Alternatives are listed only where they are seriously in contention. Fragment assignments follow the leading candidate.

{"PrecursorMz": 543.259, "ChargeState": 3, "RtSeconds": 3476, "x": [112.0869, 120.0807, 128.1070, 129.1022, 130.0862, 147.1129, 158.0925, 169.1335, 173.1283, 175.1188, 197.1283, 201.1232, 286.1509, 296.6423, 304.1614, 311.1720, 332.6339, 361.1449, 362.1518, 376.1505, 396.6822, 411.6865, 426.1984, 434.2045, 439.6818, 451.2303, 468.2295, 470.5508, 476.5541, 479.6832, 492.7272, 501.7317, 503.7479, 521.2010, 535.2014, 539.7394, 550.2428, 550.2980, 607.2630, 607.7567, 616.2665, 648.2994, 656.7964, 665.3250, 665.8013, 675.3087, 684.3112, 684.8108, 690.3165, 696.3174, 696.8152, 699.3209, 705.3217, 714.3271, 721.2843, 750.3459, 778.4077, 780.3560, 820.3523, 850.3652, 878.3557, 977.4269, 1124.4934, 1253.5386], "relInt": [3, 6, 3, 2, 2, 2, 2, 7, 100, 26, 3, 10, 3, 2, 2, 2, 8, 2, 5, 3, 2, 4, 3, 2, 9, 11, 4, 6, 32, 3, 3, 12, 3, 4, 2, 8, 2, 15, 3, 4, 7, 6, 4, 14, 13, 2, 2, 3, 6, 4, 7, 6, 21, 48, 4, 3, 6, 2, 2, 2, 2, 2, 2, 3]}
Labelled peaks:
* 175.1188 = y1
* 304.1614 = y2
* 451.2303 = y3
* 550.2980 = y4
* 665.3250 = y5
* 778.4077 = y6
* 616.2665 = y10^2
* 665.8013 = y11^2
* 714.3271 = y12^2
* 476.5541 = y12^3
* 201.1232 = b2
* 850.3652 = b8
* 158.0925 = y1-NH3
* 286.1509 = y2-H2O
* 434.2045 = y3-NH3
* 648.2994 = y5-NH3
* 550.2428 = y9-H2O^2
* 607.2630 = y10-H2O^2
* 607.7567 = y10-NH3^2
* 656.7964 = y11-H2O^2
* 705.3217 = y12-H2O^2
* 173.1283 = a2
* 169.1335 = int. PV-CO
* 197.1283 = int. PV
* 311.1720 = int. PVN
* 112.0869 = immonium R-NH3
* 120.0807 = immonium F
Plausible peptides:
- SLPVNDSVLDVFER with a calcium ion in place of two protons (+37.947 Da); the site is not settled - 90%
Protein match: Complement component C8 gamma chain (C8g, Q8VCG4)
Precursor neutral mass: 1626.755 Da

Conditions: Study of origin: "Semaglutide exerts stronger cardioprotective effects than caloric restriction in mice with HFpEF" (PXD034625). Source species: Mus musculus. Recorded for this sample: material: blood plasma. Digestion protease: trypsin. Method used for fragmentation: HCD.